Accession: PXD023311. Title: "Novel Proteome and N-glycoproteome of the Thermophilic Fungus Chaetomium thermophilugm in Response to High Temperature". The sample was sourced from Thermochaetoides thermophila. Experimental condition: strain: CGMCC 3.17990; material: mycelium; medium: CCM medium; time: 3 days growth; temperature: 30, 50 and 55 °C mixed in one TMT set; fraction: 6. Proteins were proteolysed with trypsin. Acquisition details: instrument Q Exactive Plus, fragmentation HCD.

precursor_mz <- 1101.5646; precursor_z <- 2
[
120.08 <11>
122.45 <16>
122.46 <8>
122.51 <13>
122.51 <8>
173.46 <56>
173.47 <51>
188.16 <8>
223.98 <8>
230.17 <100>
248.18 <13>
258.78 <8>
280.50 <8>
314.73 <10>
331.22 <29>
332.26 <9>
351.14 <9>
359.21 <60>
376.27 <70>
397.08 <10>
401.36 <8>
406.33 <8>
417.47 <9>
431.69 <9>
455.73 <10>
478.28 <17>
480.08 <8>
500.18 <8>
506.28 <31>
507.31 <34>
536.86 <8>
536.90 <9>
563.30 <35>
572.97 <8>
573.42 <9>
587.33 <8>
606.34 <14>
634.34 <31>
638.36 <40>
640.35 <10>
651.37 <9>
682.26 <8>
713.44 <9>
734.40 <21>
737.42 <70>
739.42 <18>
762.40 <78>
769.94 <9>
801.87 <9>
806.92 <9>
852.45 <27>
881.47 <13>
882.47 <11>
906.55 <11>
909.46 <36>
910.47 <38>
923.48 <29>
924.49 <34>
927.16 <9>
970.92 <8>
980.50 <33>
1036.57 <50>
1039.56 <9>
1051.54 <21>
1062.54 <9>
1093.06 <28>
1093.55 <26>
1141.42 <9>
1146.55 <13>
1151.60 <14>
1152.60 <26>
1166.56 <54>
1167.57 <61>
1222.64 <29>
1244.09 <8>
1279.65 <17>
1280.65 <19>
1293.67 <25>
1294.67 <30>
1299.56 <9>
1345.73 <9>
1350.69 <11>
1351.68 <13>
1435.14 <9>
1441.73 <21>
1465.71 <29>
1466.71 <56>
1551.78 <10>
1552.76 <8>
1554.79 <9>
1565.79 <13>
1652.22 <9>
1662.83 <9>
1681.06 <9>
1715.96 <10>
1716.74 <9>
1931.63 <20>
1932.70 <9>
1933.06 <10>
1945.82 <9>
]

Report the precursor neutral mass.
Mass (neutral) 2201.115 Da, computed as (m/z − 1.00728) × 2.

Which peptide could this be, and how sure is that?
[+229.1629]-EFGAQFAADIADVMMK[+229.1629], 0.99

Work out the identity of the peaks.
y1 376.27, y2 507.31, y3 638.36, y4 737.42, y5 852.45, y6 923.48, y7 1036.57, y8 1151.60, y9 1222.64, y10 1293.67, b1 359.21, b2 506.28, b3 563.30, b4 634.34, b5 762.40, b6 909.46, b7 980.50, b8 1051.54, b9 1166.56, b10 1279.65, b11 1350.69, b12 1465.71, y12-NH3 1551.78, a1 331.22, a2 478.28, a4 606.34, a5 734.40, a6 881.47, imm. F 120.08, intact tag 230.17, b6 M+1 910.47, b9 M+1 1167.57, b10 M+1 1280.65, y10 M+1 1294.67

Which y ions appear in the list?
y1, y2, y3, y4, y5, y6, y7, y8, y9 and y10.

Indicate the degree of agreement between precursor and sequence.
The mass error is -5.4 ppm, as the calculated m/z is 1101.5706.

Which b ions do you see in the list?
b1, b2, b3, b4, b5, b6, b7, b8, b9, b10, b11 and b12.